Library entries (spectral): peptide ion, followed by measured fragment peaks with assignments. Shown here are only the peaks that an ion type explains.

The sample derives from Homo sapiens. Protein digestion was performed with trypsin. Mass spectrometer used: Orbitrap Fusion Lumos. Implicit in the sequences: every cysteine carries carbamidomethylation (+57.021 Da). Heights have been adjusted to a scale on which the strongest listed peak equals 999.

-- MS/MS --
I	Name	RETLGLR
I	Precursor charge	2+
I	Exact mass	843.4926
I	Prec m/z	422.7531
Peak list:
102.054 Th, 55 imm. E
112.087 Th, 140 imm. R-NH3
157.108 Th, 109 y1-H2O
158.092 Th, 277 y1-NH3
175.118 Th, 999 y1
271.175 Th, 83 y2-NH3
286.150 Th, 82 b2
387.200 Th, 107 b3
414.241 Th, 698 precursor-NH3++
500.282 Th, 124 b4
540.275 Th, 118 b5-NH3
557.304 Th, 501 b5
559.357 Th, 252 y5
642.397 Th, 332 a6
670.388 Th, 278 b6
688.400 Th, 286 y6
Estimated probability: 99%

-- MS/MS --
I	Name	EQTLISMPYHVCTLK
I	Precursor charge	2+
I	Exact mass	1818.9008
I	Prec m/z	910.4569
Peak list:
240.098 Th, 336 b2-H2O
258.108 Th, 275 b2
341.145 Th, 827 b3-H2O
359.156 Th, 292 b3
454.230 Th, 311 b4-H2O
472.239 Th, 163 b4
521.274 Th, 235 y4
620.344 Th, 195 y5
722.865 Th, 140 y12-NH3++
723.367 Th, 192 y12-NH3++ isotope
757.403 Th, 228 y6
1017.516 Th, 999 y8
1148.556 Th, 271 y9
1235.590 Th, 960 y10
1348.668 Th, 504 y11
1444.716 Th, 358 y12-NH3
1445.719 Th, 379 y12-NH3 isotope
1562.793 Th, 131 y13
Estimated probability: 99%

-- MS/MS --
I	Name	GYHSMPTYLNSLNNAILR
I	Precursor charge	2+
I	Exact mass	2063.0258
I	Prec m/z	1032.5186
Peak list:
175.119 Th, 47 y1
207.088 Th, 48 int HS-H2O
225.097 Th, 100 int HS
340.141 Th, 156 b3-H2O
358.151 Th, 221 b3
427.172 Th, 242 b4-H2O
445.183 Th, 295 b4
548.231 Th, 65 a5
558.212 Th, 165 b5-H2O
576.223 Th, 91 b5
900.529 Th, 41 y8
1014.569 Th, 94 y9
1127.659 Th, 90 y10
1290.711 Th, 48 y11
1391.759 Th, 55 y12
1471.797 Th, 66 y13-NH3
1488.818 Th, 999 y13
1619.862 Th, 112 y14
1620.854 Th, 193 y14 isotope
1706.894 Th, 216 y15
Estimated probability: 99%

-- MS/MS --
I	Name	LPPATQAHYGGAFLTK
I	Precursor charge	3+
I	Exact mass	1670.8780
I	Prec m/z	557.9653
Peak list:
141.102 Th, 41 int PA-CO
147.113 Th, 144 y1
169.097 Th, 64 int PA
183.149 Th, 459 a2
187.144 Th, 43 int LT-CO
211.144 Th, 205 b2
215.139 Th, 73 int LT
230.113 Th, 68 int TQ
230.150 Th, 60 y2-H2O
248.160 Th, 283 y2
252.135 Th, 24 int PAT-H2O
266.150 Th, 25 int PPA
270.144 Th, 49 int PAT
361.244 Th, 61 y3
398.203 Th, 54 int PATQ
469.239 Th, 88 int PATQA
487.921 Th, 177 y14+++
497.259 Th, 29 y9++
497.763 Th, 31 y9++ isotope
508.315 Th, 52 y4
520.271 Th, 517 y15+++
566.290 Th, 53 int PPATQA
588.294 Th, 39 y11-NH3++
606.299 Th, 111 int PATQAH
636.365 Th, 35 y6
647.332 Th, 169 y12++
656.327 Th, 34 b13++
682.850 Th, 152 y13++
693.391 Th, 263 y7
722.369 Th, 108 y14-H2O++
731.376 Th, 999 y14++
770.893 Th, 25 y15-H2O++
779.901 Th, 129 y15++
856.452 Th, 265 y8
993.510 Th, 205 y9
1064.545 Th, 124 y10
1192.605 Th, 34 y11
1293.659 Th, 30 y12
Estimated probability: 99%

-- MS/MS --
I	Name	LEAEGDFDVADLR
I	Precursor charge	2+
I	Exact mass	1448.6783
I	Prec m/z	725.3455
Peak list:
173.092 Th, 177 int EA-CO
175.118 Th, 256 y1
201.086 Th, 179 int EA
215.138 Th, 797 a2
235.108 Th, 104 int DF-CO
243.133 Th, 884 b2
263.102 Th, 90 int DF
288.203 Th, 974 y2
314.170 Th, 252 b3
373.133 Th, 65 int AEGD
403.230 Th, 92 y3
474.267 Th, 197 y4
573.333 Th, 488 y5
688.361 Th, 338 y6
835.430 Th, 482 y7
950.458 Th, 215 y8
1007.477 Th, 999 y9
1136.519 Th, 375 y10
1207.561 Th, 911 y11
1336.608 Th, 121 y12
Estimated probability: 99%

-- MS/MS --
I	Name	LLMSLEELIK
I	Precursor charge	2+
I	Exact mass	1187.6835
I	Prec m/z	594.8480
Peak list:
129.102 Th, 21 y1-H2O
130.086 Th, 31 y1-NH3
147.112 Th, 68 y1
191.085 Th, 16 int MS-CO
199.180 Th, 863 a2
215.139 Th, 58 int LE-CO
219.079 Th, 23 int MS
227.175 Th, 431 b2
243.134 Th, 93 int LE
259.090 Th, 17 int EE
260.197 Th, 69 y2
314.153 Th, 40 int LMS-H2O
332.163 Th, 17 int LMS
358.213 Th, 15 b3
372.176 Th, 60 int LEE
373.281 Th, 62 y3
427.234 Th, 23 b4-H2O
459.207 Th, 49 int SLEE
461.205 Th, 16 int MSLE
481.763 Th, 26 y8++
485.261 Th, 35 int LEEL
502.324 Th, 69 y4
631.366 Th, 101 y5
744.450 Th, 138 y6
816.411 Th, 22 b7
831.482 Th, 525 y7
944.510 Th, 37 y8-H2O
962.521 Th, 999 y8
1075.603 Th, 141 y9
Estimated probability: 99%